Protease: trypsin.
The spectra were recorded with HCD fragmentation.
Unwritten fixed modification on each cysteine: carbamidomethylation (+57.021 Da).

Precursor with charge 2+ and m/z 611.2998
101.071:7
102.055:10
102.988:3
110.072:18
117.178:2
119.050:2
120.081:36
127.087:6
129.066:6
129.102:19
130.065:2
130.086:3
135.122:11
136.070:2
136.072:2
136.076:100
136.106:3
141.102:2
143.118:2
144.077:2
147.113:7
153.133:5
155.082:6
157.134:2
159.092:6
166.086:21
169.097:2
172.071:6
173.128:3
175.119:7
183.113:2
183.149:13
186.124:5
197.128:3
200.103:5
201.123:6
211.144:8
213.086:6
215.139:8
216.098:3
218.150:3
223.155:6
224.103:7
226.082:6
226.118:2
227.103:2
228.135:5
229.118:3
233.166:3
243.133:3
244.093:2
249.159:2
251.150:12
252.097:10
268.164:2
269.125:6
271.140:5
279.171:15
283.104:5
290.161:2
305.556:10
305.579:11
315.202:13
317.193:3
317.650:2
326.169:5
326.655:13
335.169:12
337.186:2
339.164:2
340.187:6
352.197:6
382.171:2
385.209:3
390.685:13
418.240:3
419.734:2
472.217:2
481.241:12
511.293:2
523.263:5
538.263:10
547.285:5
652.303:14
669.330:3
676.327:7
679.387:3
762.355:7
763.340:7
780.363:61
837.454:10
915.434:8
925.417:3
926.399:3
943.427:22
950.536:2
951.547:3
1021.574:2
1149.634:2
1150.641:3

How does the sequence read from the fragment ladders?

Precursor m/z 611.2998 at 2+ works out to 1220.585 Da neutral mass.

Beginning at a proton (1.007), read the b ions from the N-terminus:
b2 251.150: +250.143 = possibly H + L/I
b3 352.197: +101.047 = T
b4 481.241: +129.044 = E
b5 538.263: +57.022 = G
b6 652.303: +114.040 = N
b7 780.363: +128.060 = Q
b8 943.427: +163.064 = Y
From the last b ion to the whole peptide (MH+ - H2O): 260.15 = possibly F + L/I

The steps fix (250.143 Da)TEGNQY(260.15 Da), where a mass stands for residues that they leave open.

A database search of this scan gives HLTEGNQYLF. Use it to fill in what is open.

250.143 = HL (calculated 250.143)
260.15 = LF (calculated 260.152)
Peptide mass: 1220.583 Da (calculated).

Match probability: 0.99
Fragment annotation:
- 166.086: y1
- 279.171: y2
- 251.150: b2
- 352.197: b3
- 481.241: b4
- 538.263: b5
- 652.303: b6
- 326.655: b6^2+
- 780.363: b7
- 390.685: b7^2+
- 943.427: b8
- 472.217: b8^2+
- 317.650: b6-H2O^2+
- 762.355: b7-H2O
- 763.340: b7-NH3
- 382.171: b7-NH3^2+
- 925.417: b8-H2O
- 926.399: b8-NH3
- 223.155: a2
- 915.434: a8
- 144.077: int(GN-CO)
- 172.071: int(GN)
- 197.128: int(LT-H2O)
- 215.139: int(LT)
- 101.071: Imm-Q
- 102.055: Imm-E
- 110.072: Imm-H
- 120.081: Imm-F
- 136.076: Imm-Y